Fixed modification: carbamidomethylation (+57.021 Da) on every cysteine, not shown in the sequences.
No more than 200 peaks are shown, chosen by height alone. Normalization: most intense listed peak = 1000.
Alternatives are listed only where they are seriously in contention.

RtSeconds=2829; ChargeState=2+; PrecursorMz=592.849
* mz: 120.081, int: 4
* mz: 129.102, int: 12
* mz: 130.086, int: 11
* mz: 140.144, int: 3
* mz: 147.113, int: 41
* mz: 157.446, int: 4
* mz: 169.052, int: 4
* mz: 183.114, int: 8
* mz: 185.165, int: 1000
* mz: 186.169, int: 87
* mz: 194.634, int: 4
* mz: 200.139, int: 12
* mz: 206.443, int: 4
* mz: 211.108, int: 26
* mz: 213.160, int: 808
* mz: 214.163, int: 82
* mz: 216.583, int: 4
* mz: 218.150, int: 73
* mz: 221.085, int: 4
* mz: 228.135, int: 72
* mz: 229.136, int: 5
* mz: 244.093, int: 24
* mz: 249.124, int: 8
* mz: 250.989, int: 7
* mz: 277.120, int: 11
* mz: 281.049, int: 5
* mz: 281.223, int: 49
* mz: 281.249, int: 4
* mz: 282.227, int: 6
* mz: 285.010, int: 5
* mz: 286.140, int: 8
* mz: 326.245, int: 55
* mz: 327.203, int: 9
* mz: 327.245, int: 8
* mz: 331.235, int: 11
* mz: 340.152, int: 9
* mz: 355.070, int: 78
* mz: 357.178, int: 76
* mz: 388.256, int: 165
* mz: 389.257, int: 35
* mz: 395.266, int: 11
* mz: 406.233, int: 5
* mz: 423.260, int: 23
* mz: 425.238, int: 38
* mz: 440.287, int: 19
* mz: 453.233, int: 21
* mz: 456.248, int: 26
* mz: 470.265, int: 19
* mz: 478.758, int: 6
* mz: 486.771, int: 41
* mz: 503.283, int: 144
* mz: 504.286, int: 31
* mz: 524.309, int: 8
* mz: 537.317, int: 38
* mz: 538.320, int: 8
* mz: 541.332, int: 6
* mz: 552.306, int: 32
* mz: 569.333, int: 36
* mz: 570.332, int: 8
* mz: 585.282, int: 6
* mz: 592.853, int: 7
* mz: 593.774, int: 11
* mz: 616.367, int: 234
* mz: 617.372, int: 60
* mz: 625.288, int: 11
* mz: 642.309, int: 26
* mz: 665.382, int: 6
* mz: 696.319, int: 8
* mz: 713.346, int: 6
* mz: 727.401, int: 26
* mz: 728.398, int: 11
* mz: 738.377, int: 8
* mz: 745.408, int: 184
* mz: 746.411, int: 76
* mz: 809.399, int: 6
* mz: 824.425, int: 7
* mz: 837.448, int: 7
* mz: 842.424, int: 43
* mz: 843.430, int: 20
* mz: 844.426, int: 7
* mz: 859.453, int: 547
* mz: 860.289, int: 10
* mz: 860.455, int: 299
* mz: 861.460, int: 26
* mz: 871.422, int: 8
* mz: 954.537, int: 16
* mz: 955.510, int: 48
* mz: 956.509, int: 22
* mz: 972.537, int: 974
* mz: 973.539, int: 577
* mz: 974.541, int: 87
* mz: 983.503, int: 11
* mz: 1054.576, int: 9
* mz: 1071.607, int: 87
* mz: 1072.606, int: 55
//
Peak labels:
y1 +K 147.11
y2 +A 218.15
y3 +L 331.24
y4 +G 388.26
y5 +D 503.28
y6 +L 616.37
y7 +E 745.41
y8 +N 859.45
y9 +I 972.54
y9++ 486.77
y10 +V 1071.61
b2 +IV 213.16
b3 +I 326.25
b4 +N 440.29
b5 +E 569.33
y1-H2O 129.10
y1-NH3 130.09
y2-H2O 200.14
y7-H2O 727.40
y8-NH3 842.42
y9-NH3 955.51
y10-NH3 1054.58
b4-NH3 423.26
b5-NH3 552.31
b6-NH3 665.38
a2 185.17
a5 541.33
IN internal 228.14
NE internal 244.09
LDG internal 286.14
VIN internal 327.20
INE internal 357.18
VINE internal 456.25
INEL internal 470.27
a2 iso1 186.17
b2 iso1 214.16
IN internal iso1 229.14
b3 iso1 327.25
y4 iso1 389.26
y5 iso1 504.29
b5 iso1 570.33
y6 iso1 617.37
y7-H2O iso1 728.40
y7 iso1 746.41
y8-NH3 iso1 843.43
y8 iso1 860.46
y8 iso2 861.46
y9-NH3 iso1 956.51
y9 iso1 973.54
y9 iso2 974.54
y10 iso1 1072.61
Proposed peptide: IVINELDGLAK - 0.99
Modifications: none
Chemical formula: C53H93N13O17
Theoretical neutral mass: 1183.6812 Da
Explained intensity: 92%
Source protein: Telomerase-binding protein EST1A (SMG6, Q86US8)
Protein positions: 1278-1288
Taxon: Homo sapiens
Precursor neutral mass: 1183.683 Da
Order not fixed by the main ion series: none

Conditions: The sample was taken from Homo sapiens. Fragment ions were generated by HCD.